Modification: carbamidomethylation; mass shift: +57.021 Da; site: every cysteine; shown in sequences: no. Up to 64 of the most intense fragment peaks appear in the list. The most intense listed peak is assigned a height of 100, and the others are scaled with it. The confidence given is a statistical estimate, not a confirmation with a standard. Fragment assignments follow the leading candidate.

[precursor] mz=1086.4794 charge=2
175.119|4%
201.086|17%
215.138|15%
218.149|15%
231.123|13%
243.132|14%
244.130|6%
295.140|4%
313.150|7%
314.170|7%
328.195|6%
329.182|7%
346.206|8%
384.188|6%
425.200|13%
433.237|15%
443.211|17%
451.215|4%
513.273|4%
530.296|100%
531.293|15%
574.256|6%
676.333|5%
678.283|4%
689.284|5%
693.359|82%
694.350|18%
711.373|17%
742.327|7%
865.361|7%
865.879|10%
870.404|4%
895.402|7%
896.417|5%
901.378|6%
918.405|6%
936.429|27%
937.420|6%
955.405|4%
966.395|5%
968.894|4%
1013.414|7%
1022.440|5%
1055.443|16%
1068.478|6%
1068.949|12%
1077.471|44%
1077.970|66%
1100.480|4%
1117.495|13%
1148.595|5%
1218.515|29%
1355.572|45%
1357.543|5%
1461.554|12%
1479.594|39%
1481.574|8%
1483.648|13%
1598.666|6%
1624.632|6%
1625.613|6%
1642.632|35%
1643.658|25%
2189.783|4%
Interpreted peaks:
y2 +AK: 218.149
y3 +Q: 346.206
y4 +S: 433.237
y5 +P: 530.296
y6 +Y: 693.359
y8 +SD: 895.402
y9 +C: 1055.443
y10 +Y: 1218.515
y11 +H: 1355.572
y11^2: 678.283
y12 +K: 1483.648
y12^2: 742.327
y13 +D: 1598.666
y14^2 +M: 865.361
b2 +EL: 243.132
b3 +A: 314.170
b4 +E: 443.211
b5 +M: 574.256
b6 +D: 689.284
b9 +KHY: 1117.495
b12 +CSD: 1479.594
b13 +Y: 1642.632
b17^2: 1013.414
y3-H2O: 328.195
y3-NH3: 329.182
y5-NH3: 513.273
y6-NH3: 676.333
b4-H2O: 425.200
b8-H2O: 936.429
b8-NH3: 937.420
b9-NH3: 1100.480
b12-H2O: 1461.554
b13-H2O: 1624.632
b13-NH3: 1625.613
b16-H2O^2: 968.894
a2: 215.138
precursor-H2O^2: 1077.471
precursor-NH3^2: 1077.970
internal-AE: 201.086
internal-DK: 244.130
internal-PSQ-H2O: 295.140
internal-PSQ: 313.150
internal-PSQA: 384.188
Likeliest peptide: ELAEMDKHYCSDYPSQAK (confidence 99%)
PTMs: only the fixed ones
Chemical formula: C92H138N24O33S2
Cleavages seen: 15 of 17
Protein: ShKT domain-containing protein (NEMVEDRAFT_v1g241092, A7RW24)
Position in protein: 43-60
Taxon: Nematostella vectensis

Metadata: Taxonomy: Nematostella vectensis. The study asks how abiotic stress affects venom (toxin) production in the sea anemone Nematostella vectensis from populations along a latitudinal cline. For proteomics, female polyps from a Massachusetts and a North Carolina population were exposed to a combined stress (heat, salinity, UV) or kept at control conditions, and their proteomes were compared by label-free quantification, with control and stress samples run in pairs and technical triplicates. Conditions of this sample: material: whole polyps (3 females pooled); strain: North Carolina population; treatment: control (20 °C, normal conditions). Proteolysis: trypsin. Acquisition details: instrument Q Exactive, fragmentation HCD.